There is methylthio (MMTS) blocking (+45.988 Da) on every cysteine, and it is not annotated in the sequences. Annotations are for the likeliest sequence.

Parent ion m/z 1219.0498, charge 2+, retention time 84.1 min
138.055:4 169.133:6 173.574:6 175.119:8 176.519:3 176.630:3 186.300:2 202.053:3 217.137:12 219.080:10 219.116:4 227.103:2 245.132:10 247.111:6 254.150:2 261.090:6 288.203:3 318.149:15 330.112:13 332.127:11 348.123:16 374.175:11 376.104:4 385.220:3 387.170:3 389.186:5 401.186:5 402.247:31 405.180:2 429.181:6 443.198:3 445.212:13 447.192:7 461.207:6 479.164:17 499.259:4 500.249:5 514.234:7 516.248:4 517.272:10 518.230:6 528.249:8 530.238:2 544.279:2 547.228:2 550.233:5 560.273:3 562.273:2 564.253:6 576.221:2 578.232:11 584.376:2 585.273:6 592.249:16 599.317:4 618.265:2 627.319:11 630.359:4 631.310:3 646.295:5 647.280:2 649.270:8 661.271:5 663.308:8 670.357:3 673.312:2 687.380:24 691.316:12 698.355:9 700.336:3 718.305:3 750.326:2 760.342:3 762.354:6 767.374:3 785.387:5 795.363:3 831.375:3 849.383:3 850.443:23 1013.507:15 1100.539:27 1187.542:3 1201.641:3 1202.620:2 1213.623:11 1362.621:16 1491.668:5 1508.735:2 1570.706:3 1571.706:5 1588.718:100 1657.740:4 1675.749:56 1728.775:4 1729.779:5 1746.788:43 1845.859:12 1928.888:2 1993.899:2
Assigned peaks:
- y1 +R, 175.119
- y2 +I, 288.203
- y3 +N, 402.247
- y4 +D, 517.272
- y5 +L, 630.359
- y6 +G, 687.380
- y7 +Y, 850.443
- y8 +Y, 1013.507
- y9 +S, 1100.539
- y10 +L, 1213.623
- y11 +C, 1362.621
- y12 +E, 1491.668
- y13 +P, 1588.718
- y14 +S, 1675.749
- y15 +A, 1746.788
- y16 +V, 1845.859
- b2 +IM, 245.132
- b3 +E, 374.175
- b4 +A, 445.212
- b5 +M(+15.99), 592.249
- b6 +V, 691.316
- b7 +A, 762.354
- b8 +S, 849.383
- y3-NH3, 385.220
- y4-H2O, 499.259
- y4-NH3, 500.249
- y6-NH3, 670.357
- y13-H2O, 1570.706
- y14-H2O, 1657.740
- y15-H2O, 1728.775
- y17-CH4SO, 1928.888
- b5-CH4SO, 528.249
- b6-CH4SO, 627.319
- b6-H2O, 673.312
- b7-CH4SO, 698.355
- b8-CH4SO, 785.387
- b8-H2O, 831.375
- a2, 217.137
- a5, 564.253
- internal-AM(+15.99), 219.080
- internal-M(+15.99)V-CO, 219.116
- internal-PE, 227.103
- internal-M(+15.99)V, 247.111
- internal-ME, 261.090
- internal-AM(+15.99)V, 318.149
- internal-EAM(+15.99)-H2O, 330.112
- internal-MEA, 332.127
- internal-EAM(+15.99), 348.123
- internal-AM(+15.99)VA, 389.186
- internal-M(+15.99)VAS, 405.180
- internal-EAM(+15.99)V, 447.192
- internal-MEAM(+15.99), 479.164
- internal-PECLS, 576.221
- y13-H2O 13C, 1571.706
- y15-H2O 13C, 1729.779
Leading candidate: IMEAM(+15.99)VASPECLSYYGLDNIR
Confidence: 99%
Elemental formula: C104H165N25O34S4 | Calculated monoisotopic mass: 2436.0834 Da | Precursor mass error: +0.7 ppm | Backbone bonds with an ion: 19 of 20 | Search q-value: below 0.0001 | Residues whose order the peaks leave open: I1-M2

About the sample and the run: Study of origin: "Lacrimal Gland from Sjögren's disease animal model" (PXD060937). The sample material stems from Mus musculus. Recorded for this sample: material: lacrimal gland; strain: NOR/LtJ (NOD-derived); health: Sjögren's disease model (dry eye); time: 38 weeks of age; extract: urea lysate, S-Trap tryptic digest. Protease for the digest: trypsin. MS2 spectra: HCD, acquired on Orbitrap Fusion ETD.